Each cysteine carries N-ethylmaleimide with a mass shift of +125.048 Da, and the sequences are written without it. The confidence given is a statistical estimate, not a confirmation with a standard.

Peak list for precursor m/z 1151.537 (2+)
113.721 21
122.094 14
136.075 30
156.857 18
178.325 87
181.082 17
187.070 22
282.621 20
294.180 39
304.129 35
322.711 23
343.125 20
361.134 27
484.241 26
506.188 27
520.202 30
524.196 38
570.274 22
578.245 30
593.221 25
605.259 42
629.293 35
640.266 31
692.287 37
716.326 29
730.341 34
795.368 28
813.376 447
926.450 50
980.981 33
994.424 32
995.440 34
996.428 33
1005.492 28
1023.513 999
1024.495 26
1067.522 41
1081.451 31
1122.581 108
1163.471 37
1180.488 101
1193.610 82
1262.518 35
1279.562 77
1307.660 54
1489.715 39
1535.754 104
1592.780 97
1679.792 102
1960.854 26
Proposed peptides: {"YSASDVSGPMNAVPLPSGYDFK": 0.99}
Mods: none; Elemental formula: C103H152N24O34S; Calculated monoisotopic mass: 2301.0623 Da; Cleavages seen: 13 of 21; Precursor neutral mass: 2301.059 Da
Ions assigned:
imm. Y	136.075
y2	294.180
b3-H2O	304.129
SASD internal	361.134
b5-H2O	506.188
PSGYD internal	520.202
b5	524.196
b6-H2O	605.259
y5	629.293
b7-H2O	692.287
y6	716.326
y7-H2O	795.368
y7	813.376
y8	926.450
y9-H2O	1005.492
y9	1023.513
y10	1122.581
b12-NH3	1163.471
b12	1180.488
y11	1193.610
b13-NH3	1262.518
b13	1279.562
y12	1307.660
b15	1489.715
y14	1535.754
y15	1592.780
y16	1679.792

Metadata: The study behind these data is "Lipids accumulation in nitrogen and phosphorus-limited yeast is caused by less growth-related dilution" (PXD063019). The study covers Yarrowia lipolytica and Rhodotorula toruloides. Experimental condition: strain: IFO0880; material: cells; method: label-free data-dependent acquisition, Orbitrap Fusion Lumos. Digest: trypsin. Fragment ions were generated by HCD.